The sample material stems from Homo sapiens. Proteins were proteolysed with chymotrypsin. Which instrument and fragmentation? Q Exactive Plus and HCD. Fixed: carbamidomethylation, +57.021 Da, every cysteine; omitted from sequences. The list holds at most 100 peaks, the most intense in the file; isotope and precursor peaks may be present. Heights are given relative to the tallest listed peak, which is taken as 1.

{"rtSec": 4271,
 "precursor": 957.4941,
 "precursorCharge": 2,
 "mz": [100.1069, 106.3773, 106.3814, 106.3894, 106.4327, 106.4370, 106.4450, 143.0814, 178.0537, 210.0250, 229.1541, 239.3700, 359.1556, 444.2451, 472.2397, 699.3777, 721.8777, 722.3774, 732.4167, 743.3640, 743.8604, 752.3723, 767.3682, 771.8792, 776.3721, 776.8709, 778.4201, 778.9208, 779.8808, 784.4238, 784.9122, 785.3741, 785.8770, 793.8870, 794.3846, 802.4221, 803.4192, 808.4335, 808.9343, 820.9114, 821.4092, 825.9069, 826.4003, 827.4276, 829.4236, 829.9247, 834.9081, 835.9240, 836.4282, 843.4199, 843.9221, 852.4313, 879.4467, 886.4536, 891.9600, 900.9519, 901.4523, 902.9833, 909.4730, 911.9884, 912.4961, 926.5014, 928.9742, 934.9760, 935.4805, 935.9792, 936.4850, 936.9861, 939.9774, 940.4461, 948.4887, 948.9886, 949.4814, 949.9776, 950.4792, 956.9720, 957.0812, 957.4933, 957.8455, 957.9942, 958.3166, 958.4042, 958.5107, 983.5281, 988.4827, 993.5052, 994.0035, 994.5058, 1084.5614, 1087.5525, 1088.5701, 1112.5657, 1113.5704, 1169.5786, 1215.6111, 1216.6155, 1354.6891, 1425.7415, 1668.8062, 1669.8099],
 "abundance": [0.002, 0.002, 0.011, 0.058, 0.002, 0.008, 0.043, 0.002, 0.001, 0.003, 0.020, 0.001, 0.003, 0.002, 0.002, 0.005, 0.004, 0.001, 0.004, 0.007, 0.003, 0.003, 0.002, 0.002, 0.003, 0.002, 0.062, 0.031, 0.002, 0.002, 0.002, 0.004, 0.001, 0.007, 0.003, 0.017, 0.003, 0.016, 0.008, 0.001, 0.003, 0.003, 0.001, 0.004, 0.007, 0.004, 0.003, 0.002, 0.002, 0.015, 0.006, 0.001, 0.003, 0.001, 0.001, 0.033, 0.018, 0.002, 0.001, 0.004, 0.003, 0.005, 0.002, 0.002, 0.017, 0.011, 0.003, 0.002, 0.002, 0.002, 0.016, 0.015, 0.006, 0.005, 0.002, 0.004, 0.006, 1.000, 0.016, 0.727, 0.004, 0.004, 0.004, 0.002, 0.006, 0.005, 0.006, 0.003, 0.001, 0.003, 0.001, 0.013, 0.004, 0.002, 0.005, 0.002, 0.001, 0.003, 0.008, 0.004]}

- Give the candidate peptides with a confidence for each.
  AATDIARQVGEGCRTVPL 99%

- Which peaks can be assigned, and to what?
  957.4933 parent^2; 957.9942 parent^2 13C; 778.4201 y14^2; 778.9208 y14^2 13C; 229.1541 y2; 802.4221 y7; 948.4887 parent-18^2; 843.4199 b16^2; 948.9886 parent-18^2 13C; 1112.5657 b11; 1668.8062 b16-17; 743.3640 b14^2; 793.8870 b15^2; 843.9221 b16^2 13C; 988.4827 y9; 926.5014 b9; 1215.6111 y11; 699.3777 b7; 1113.5704 b11 13C; 827.4276 b8; 1669.8099 b16-17 13C; 721.8777 y13^2; 785.3741 b15-17^2; 1087.5525 y10; 794.3846 b15^2 13C; 743.8604 b14^2 13C; 803.4192 y7 13C; 359.1556 b4; 834.9081 b16-17^2; 835.9240 y15^2; 836.4282 y15^2 13C; 472.2397 b5; 444.2451 a5; 1216.6155 y11 13C; 143.0814 b2; 1169.5786 b12; 983.5281 b10; 909.4730 b9-17; 785.8770 b15-17^2 13C; 722.3774 y13^2 13C; 1354.6891 y12-17; 886.4536 y16^2

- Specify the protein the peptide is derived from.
  Septin-6 (SEPTIN6, Q14141), residues 2 to 19.